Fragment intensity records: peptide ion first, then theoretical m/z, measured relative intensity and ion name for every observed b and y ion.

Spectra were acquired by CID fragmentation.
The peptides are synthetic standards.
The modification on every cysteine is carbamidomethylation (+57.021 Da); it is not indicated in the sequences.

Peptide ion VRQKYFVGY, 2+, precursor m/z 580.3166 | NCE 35
182.081 76 y1
239.103 273 y2
256.177 76 b2
338.171 136 y3
384.235 61 b3
411.735 76 b6²⁺
452.732 121 y7²⁺
461.269 1000 b7²⁺
485.239 61 y4
489.780 227 b8²⁺
512.330 333 b4
530.782 30 y8²⁺
648.303 76 y5
675.394 258 b5
776.398 15 y6
822.462 455 b6
904.456 61 y7
921.531 182 b7
978.552 30 b8

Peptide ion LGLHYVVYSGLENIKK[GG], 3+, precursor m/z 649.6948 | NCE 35
251.671 13 y3²⁺
261.156 237 y1
284.197 13 b3
373.214 53 y5²⁺
389.251 408 y2
391.732 26 b7²⁺
421.256 79 b4
429.756 158 y6²⁺
458.267 184 y7²⁺
473.263 105 b8²⁺
501.783 184 y8²⁺
502.335 448 y3
516.779 118 b9²⁺
545.290 250 b10²⁺
583.314 316 y9²⁺
584.319 105 b5
601.832 211 b11²⁺
616.378 882 y4
632.848 132 y10²⁺
666.353 263 b12²⁺
682.383 39 y11²⁺
683.388 158 b6
723.375 184 b13²⁺
745.420 1000 y5
763.914 92 y12²⁺
779.917 579 b14²⁺
782.456 408 b7
832.444 184 y13²⁺
843.964 158 b15²⁺
858.504 171 y6
888.986 39 y14²⁺
915.526 224 y7
917.497 434 y15²⁺
945.519 316 b8
1002.558 105 y8
1032.551 145 b9
1089.573 342 b10
1165.621 13 y9
1202.657 79 b11
1558.826 13 b14

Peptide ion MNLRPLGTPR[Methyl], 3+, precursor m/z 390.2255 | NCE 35
189.135 20 y1
246.091 130 b2
258.142 20 b4²⁺
286.187 50 y2
306.668 10 b5²⁺
327.700 80 y6²⁺
359.175 120 b3
363.210 50 b6²⁺
405.751 210 y7²⁺
442.245 30 b8²⁺
444.257 90 y4
462.293 980 y8²⁺
515.276 20 b4
519.314 1000 y9²⁺
557.341 10 y5
654.393 10 y6

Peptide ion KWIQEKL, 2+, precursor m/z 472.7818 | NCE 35
259.153 10 y4²⁺
260.197 180 y2
315.182 120 b2
343.187 40 b5²⁺
389.239 140 y3
407.235 400 b6²⁺
408.734 90 y6²⁺
428.266 550 b3
517.298 120 y4
556.324 100 b4
630.382 570 y5
685.367 500 b5
813.462 330 b6
816.461 1000 y6

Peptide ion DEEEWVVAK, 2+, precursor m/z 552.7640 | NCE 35
218.150 353 y2
245.077 471 b2
317.218 353 y3
366.208 118 y6²⁺
374.119 235 b3
416.287 294 y4
430.729 177 y7²⁺
495.251 882 y8²⁺
503.162 647 b4
602.366 706 y5
689.241 353 b5
731.409 471 y6
788.310 353 b6
860.451 1000 y7
887.378 529 b7
958.415 412 b8

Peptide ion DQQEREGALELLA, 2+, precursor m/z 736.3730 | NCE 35
316.223 20 y3
445.266 30 y4
514.244 20 b9²⁺
558.350 10 y5
578.765 240 b10²⁺
635.307 540 b11²⁺
657.295 20 b5
691.849 1000 b12²⁺
786.338 20 b6
843.359 10 b7
914.396 50 b8
1027.480 110 b9
1156.523 90 b10
1269.607 50 b11

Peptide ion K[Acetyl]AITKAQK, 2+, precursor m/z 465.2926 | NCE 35
147.113 90 y1
237.655 10 y4²⁺
242.150 260 b2
275.171 40 y2
328.211 10 b6²⁺
344.721 20 y6²⁺
346.208 80 y3
355.234 240 b3
380.240 20 y7²⁺
392.240 30 b7²⁺
456.282 1000 b4
474.303 60 y4
575.351 300 y5
584.377 40 b5
655.414 80 b6
688.435 450 y6
759.472 110 y7
783.472 220 b7

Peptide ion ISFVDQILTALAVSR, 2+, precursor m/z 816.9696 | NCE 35
262.151 200 y2
348.192 33 b3
359.216 67 y7²⁺
361.219 167 y3
415.758 133 y8²⁺
432.257 400 y4
447.260 67 b4
472.300 33 y9²⁺
536.330 233 y10²⁺
545.341 433 y5
562.287 333 b5
593.843 67 y11²⁺
616.378 500 y6
643.377 133 y12²⁺
690.346 200 b6
716.912 267 y13²⁺
717.425 1000 y7
760.428 567 y14²⁺
803.430 300 b7
830.509 800 y8
916.514 200 b8
943.594 300 y9
1017.562 167 b9
1071.652 400 y10
1088.599 333 b10
1186.679 333 y11
1201.683 133 b11
1272.720 167 b12
1285.747 167 y12
1371.788 300 b13
1458.820 67 b14

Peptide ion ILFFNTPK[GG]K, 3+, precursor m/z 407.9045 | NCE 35
227.175 180 b2
243.655 80 y3²⁺
374.244 10 b3
389.251 50 y2
424.735 30 y6²⁺
486.303 70 y3
498.269 1000 y7²⁺
554.811 130 y8²⁺
587.351 10 y4
635.355 10 b5
701.394 20 y5

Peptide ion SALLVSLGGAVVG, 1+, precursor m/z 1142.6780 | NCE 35
484.313 30 b5
572.340 10 y7
659.372 20 y8
684.429 30 b7
741.451 30 b8
798.472 30 b9
869.509 350 b10
871.525 10 y10
968.578 880 b11
1067.646 1000 b12

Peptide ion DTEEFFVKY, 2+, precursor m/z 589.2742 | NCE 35
182.081 160 y1
217.082 30 b2
310.176 440 y2
346.124 20 b3
409.245 80 y3
475.167 70 b4
481.237 20 y7²⁺
498.737 130 b8²⁺
531.761 10 y8²⁺
556.313 110 y4
622.235 110 b5
703.381 110 y5
769.304 150 b6
832.424 110 y6
868.372 1000 b7
961.467 120 y7
996.467 400 b8

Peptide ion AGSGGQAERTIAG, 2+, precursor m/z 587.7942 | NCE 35
260.160 20 y3
273.119 10 b4
330.141 20 b5
359.198 20 y7²⁺
361.208 30 y4
407.694 20 b9²⁺
423.227 30 y8²⁺
451.738 30 y9²⁺
458.199 380 b6
480.249 40 y10²⁺
514.760 1000 b11²⁺
517.309 140 y5
523.765 100 y11²⁺
529.237 60 b7
550.278 860 b12²⁺
552.276 30 y12²⁺
646.352 100 y6
658.279 50 b8
717.389 140 y7
814.380 90 b9
845.448 30 y8
902.469 30 y9
915.428 140 b10
959.490 20 y10
1028.512 130 b11

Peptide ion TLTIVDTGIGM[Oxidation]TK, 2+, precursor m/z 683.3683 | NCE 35
215.139 90 b2
248.160 80 y2
311.665 20 y6²⁺
316.187 130 b3
395.196 200 y3
429.271 140 b4
452.217 510 y4
469.237 50 y9²⁺
528.339 200 b5
565.301 150 y5
576.302 440 y11²⁺
622.323 360 y6
632.844 20 y12²⁺
643.366 160 b6
723.371 290 y7
744.414 120 b7
801.435 100 b8
838.398 910 y8
914.519 210 b9
937.466 1000 y9
971.541 150 b10
1050.550 260 y10
1118.576 110 b11
1151.598 450 y11
1219.624 80 b12